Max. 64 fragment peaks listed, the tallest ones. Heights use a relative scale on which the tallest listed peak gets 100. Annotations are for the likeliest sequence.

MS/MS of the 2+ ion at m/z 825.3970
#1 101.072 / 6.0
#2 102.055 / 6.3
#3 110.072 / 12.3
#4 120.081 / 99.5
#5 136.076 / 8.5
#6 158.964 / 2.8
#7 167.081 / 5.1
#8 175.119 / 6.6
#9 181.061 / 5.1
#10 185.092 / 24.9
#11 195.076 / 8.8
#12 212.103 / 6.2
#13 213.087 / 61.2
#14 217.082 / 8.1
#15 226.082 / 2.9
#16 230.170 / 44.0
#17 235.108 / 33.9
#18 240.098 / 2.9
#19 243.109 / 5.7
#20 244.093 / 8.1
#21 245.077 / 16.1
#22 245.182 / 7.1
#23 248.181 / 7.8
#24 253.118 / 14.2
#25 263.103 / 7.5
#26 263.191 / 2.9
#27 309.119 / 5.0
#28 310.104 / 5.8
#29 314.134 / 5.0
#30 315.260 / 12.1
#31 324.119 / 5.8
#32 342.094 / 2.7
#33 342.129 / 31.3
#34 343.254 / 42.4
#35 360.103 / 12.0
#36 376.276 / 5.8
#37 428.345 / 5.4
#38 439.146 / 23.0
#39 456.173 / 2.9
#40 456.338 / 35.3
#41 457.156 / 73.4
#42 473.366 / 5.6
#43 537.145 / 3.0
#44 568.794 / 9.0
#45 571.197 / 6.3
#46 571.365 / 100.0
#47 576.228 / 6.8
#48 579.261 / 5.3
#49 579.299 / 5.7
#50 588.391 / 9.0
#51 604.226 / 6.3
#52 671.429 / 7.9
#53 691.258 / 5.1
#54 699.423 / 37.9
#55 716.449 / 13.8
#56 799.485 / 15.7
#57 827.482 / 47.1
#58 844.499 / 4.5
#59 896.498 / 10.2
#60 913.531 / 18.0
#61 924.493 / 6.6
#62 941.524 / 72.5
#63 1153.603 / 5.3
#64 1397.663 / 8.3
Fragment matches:
| m/z | ion |
|---|---|
| 101.072 | imm(Q) |
| 102.055 | imm(E) |
| 120.081 | imm(F) |
| 185.092 | internal PD-CO |
| 212.103 | internal NP |
| 213.087 | internal PD |
| 217.082 | internal DE-CO |
| 230.170 | cleaved tag |
| 235.108 | y2-H2O |
| 243.109 | internal QN |
| 244.093 | internal DQ |
| 245.077 | internal DE |
| 253.118 | y2 |
| 263.103 | internal DF |
| 315.260 | a1 |
| 324.119 | internal PDE-H2O |
| 342.094 | internal DED-H2O |
| 342.129 | internal PDE |
| 343.254 | b1 |
| 360.103 | internal DED |
| 428.345 | a2 |
| 456.173 | internal NPDE |
| 456.338 | b2 |
| 457.156 | internal PDED |
| 571.365 | b3 |
| 604.226 | internal PDEDF |
| 671.429 | a4 |
| 691.258 | y6-H2O |
| 699.423 | b4 |
| 799.485 | a5 |
| 827.482 | b5 |
| 913.531 | a6 |
| 924.493 | b6-NH3 |
| 941.524 | b6 |
| 1153.603 | b8 |
| 1397.663 | b10 |
Best match: [TMT6plex]-LLDQQNPDEDFS [0.99]
Formula: C68[13C]4H109N16[15N]O27 | Calculated monoisotopic mass: 1648.7783 Da | Error: +0.7 ppm | Explained intensity: 82% | Bond coverage: 8 of 11 | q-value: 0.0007 | Source protein: Adapter molecule crk (Crk, Q64010) | Location: 293-304 | Taxon: Mus musculus | Neutral mass: 1648.779 Da | Stretches of unproven order: P7-D8, E9-D10, F11-S12

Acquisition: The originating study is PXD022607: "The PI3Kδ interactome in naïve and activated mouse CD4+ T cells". Sample organism: Mus musculus. Experimental condition: material: CD4+ T cell blasts; extract: streptavidin affinity purification; mixed: p110δ-AviTag vs control pull-down, unstimulated vs TCR-stimulated. Enzyme used for proteolysis: trypsin. The measurements used Q Exactive Plus as the mass spectrometer and HCD for fragmentation.